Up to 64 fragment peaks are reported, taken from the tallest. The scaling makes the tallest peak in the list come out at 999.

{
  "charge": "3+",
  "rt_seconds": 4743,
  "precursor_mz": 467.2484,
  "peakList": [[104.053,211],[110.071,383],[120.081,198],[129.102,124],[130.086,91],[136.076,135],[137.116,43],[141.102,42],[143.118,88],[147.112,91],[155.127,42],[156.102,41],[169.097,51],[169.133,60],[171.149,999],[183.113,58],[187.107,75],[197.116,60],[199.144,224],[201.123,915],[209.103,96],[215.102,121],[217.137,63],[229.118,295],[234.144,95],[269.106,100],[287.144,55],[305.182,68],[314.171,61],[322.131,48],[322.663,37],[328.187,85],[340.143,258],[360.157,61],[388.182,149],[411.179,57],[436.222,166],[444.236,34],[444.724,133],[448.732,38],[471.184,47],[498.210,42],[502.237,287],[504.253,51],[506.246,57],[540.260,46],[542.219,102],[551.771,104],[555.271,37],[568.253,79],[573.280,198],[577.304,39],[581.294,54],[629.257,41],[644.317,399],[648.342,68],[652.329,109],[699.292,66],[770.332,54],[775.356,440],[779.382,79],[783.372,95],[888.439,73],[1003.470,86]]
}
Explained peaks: 104.053 -> immonium M | 110.071 -> immonium H | 129.102 -> y_1-H2O | 130.086 -> y_1-NH3 | 147.112 -> y_1 | 234.144 -> y_2 | 287.144 -> y_5++ | 305.182 -> y_3 | 314.171 -> VVD internal | 322.663 -> y_6++ | 328.187 -> VDL internal | 340.143 -> MAH internal | 360.157 -> DLM internal | 388.182 -> y_7++ | 411.179 -> AHMA internal | 436.222 -> y_4 | 444.724 -> y_8++ | 471.184 -> MAHM internal | 502.237 -> y_9++ | 551.771 -> y_10++ | 555.271 -> y_5-H2O | 573.280 -> y_5 | 644.317 -> y_6 | 775.356 -> y_7 | 888.439 -> y_8 | 1003.470 -> y_9
Interpretation: [+42.0106]-RVVDLMAHMASK
Confidence: strong, 90%
Modified residues: acetylation on the N-terminus | Precursor mass error: +8.7 ppm | Intensity explained: 44% | Bonds covered: 10 of 11 | Observed mass: 1398.723 Da | Residues whose order the peaks leave open: R1-V2

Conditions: Material from Homo sapiens was analysed. Experimental condition: material: cultured cells; method: SILAC triplex (light, medium, heavy), Q Exactive HCD DDA; mixed cell types: embryonic stem cells, embryonic stem cell-derived MSC, bone marrow-derived MSC; extract: cytosolic protein fraction; fraction: 8. Fragmentation method: HCD.